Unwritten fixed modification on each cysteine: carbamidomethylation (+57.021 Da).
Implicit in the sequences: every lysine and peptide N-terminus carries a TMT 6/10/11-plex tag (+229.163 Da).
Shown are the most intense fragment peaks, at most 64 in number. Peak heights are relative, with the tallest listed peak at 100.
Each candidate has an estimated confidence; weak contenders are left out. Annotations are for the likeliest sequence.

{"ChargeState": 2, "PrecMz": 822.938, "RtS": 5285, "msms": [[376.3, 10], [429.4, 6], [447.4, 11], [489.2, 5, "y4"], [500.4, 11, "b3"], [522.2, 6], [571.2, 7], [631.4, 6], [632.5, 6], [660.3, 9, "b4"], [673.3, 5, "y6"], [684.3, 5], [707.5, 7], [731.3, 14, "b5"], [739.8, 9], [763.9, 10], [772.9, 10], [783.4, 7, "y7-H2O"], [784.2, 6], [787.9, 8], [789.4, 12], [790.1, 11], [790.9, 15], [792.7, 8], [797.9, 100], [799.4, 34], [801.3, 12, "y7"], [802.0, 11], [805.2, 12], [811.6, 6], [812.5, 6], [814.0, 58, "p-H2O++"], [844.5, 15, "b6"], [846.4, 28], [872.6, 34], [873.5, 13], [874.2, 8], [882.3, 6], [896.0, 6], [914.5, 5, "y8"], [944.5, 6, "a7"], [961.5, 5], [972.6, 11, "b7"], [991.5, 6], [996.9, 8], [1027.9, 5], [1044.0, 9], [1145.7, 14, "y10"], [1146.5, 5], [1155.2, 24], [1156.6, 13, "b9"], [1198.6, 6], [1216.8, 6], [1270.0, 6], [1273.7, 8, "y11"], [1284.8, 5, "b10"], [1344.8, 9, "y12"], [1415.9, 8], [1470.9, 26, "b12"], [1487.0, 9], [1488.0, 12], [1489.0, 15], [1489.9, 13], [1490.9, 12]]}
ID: AAQCAIQALQADR
Probability correct: 99%
Calculated mass: 1643.8616 Da | Bond coverage: 10 of 12 | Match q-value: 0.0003 | Species: Paratrimastix pyriformis

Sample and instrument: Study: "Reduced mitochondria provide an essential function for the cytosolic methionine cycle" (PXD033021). Sample organism: Paratrimastix pyriformis. Sample conditions: material: cells; tmt channels: differential centrifugation subcellular fractions (LOPIT). Cleavage enzyme: trypsin. How were the spectra acquired? On Orbitrap Fusion, using CID. Expect fragment mass errors of up to 0.5 m/z.